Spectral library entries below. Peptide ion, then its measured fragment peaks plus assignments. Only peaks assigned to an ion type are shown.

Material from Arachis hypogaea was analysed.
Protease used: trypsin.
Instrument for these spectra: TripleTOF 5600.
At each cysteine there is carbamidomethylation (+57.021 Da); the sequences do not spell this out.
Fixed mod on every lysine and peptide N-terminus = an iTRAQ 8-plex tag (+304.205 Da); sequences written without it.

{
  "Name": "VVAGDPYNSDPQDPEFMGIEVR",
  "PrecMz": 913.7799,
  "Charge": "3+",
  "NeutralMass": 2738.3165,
  "m_z": [175.118, 274.189, 305.212, 341.147, 375.166, 403.228, 404.280, 503.343, 573.334, 574.378, 704.365, 746.441, 851.454, 980.472, 1006.547, 1077.546, 1192.573, 1322.644, 1417.686],
  "rel_int": [17, 18, 21, 43, 14, 17, 54, 28, 21, 19, 18, 68, 18, 8, 10, 100, 21, 24, 21],
  "label": ["y1", "y2", "whole tag", "int DPQ", "int PYN", "y3", "b1", "b2", "y5", "b3", "y6", "b5", "y7", "y8", "b7", "y9", "y10", "b10", "y12"]
}
Estimated probability: 99%

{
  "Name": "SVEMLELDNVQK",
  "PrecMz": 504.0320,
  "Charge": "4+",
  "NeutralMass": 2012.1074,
  "m_z": [343.161, 392.243, 451.320, 463.321, 473.298, 491.310, 562.343, 579.369, 620.350, 751.401, 993.527],
  "rel_int": [12, 74, 100, 20, 27, 43, 34, 52, 78, 47, 18],
  "label": ["int LDN", "b1", "y1", "a2", "b2-H2O", "b2", "y2-NH3", "y2", "b3", "b4", "b6"]
}
Estimated probability: 99%

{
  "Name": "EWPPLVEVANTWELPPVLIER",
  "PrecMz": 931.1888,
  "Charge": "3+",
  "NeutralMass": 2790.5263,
  "m_z": [175.118, 197.131, 308.196, 310.212, 412.258, 417.241, 434.256, 530.321, 592.338, 620.324, 649.388, 717.389, 726.445, 806.476, 814.435, 823.496, 927.526, 936.590, 1026.599, 1065.642, 1155.644, 1251.711, 1254.688, 1352.773],
  "rel_int": [31, 11, 11, 14, 10, 10, 57, 12, 10, 80, 13, 17, 15, 21, 12, 100, 28, 35, 13, 27, 18, 41, 10, 18],
  "label": ["y1", "int PV", "int PPL", "int PLV", "y7 2+", "y3", "b1", "y4", "a2", "b2", "int PPVLIE", "b3", "y6", "y7-NH3", "b4", "y7", "b5", "y8", "b6", "y9", "b7", "y10", "b8", "y11"]
}
Estimated probability: 99%

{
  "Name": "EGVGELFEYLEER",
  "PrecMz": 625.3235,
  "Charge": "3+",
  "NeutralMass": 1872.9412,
  "m_z": [136.076, 287.136, 372.180, 416.181, 434.254, 491.288, 546.296, 562.351, 590.348, 629.361, 647.370, 709.346, 776.415, 838.385, 889.482, 985.482, 1098.553],
  "rel_int": [92, 40, 30, 28, 65, 44, 37, 36, 60, 21, 61, 80, 100, 54, 40, 36, 21],
  "label": ["imm(Y)", "y2-NH3", "int LEE", "y3-NH3", "b1", "b2", "y4", "a3", "b3", "b4-H2O", "b4", "y5", "b5", "y6", "b6", "y7", "y8"]
}
Estimated probability: 99%